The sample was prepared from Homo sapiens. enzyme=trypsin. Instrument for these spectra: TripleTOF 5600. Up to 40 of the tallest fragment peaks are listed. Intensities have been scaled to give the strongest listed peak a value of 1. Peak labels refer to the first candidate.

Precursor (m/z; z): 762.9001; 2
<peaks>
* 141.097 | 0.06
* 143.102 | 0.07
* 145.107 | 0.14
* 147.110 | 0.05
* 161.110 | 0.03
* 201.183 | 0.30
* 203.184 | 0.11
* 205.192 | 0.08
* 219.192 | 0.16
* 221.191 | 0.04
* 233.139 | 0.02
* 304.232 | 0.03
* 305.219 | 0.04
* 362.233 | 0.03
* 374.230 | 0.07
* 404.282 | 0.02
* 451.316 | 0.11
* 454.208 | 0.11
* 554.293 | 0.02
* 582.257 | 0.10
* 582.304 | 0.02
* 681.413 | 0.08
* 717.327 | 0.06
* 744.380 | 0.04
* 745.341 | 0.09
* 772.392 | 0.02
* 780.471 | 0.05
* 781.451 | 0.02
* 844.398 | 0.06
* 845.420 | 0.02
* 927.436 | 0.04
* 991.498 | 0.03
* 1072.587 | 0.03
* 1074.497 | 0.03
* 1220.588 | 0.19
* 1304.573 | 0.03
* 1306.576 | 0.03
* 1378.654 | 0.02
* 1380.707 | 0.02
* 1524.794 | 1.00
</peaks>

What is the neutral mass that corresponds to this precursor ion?
Neutral mass = 2 × (m/z − 1.00728) = 1523.786 Da.

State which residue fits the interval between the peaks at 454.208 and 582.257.
The observed gap, 128.049, agrees with the residue mass of glutamine (Q), 128.059.

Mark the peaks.
  1524.794 precursor
  451.316 y1
  454.208 b1
  582.257 b2
  745.341 b3
  681.413 y3
  844.398 b4
  717.327 a3
  780.471 y4
  927.436 b5-H2O
  1074.497 b6

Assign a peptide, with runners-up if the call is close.
[iTRAQ8plex]-C[Methylthio]QYVTEK[iTRAQ8plex], probability 98%

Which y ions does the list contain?
y1, y3 and y4.

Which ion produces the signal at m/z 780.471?
m/z: 780.471 | Ion: y4 | Description: the last 4 residues (VTEK), charge 1+

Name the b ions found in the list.
b1, b2, b3, b4 and b6.

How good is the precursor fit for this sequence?
Theoretical m/z = 762.9041, thus error = -5.3 ppm.